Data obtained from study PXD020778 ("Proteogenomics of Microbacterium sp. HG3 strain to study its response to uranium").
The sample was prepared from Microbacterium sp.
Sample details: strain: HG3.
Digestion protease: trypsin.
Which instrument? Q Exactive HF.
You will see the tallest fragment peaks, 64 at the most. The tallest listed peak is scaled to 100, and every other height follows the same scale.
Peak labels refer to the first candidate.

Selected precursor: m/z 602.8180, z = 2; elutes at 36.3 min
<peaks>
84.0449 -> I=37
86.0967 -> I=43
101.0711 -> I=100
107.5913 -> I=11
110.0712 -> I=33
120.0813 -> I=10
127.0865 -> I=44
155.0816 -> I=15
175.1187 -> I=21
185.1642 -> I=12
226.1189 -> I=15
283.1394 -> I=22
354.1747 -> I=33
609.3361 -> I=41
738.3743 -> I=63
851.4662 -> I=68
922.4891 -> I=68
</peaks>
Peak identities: 175.12 [y1 +R]; 609.34 [y5]; 738.37 [y6 +E]; 851.47 [y7 +I]; 922.49 [y8 +A]; 155.08 [b2 +GP]; 283.14 [b3 +Q]; 354.17 [b4 +A]; 127.09 [a2]; 226.12 [PQ internal]; 84.04 [imm E-H2O]; 86.10 [imm L/I]; 101.07 [imm Q]
Candidate: GPQAIEAVTYR, probability 0.99
Elemental formula: C53H85N15O17
Monoisotopic mass: 1203.6248 Da
Intensity explained: 90%
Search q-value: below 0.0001
Residues the ladder does not order: G1-P2, A7-Y10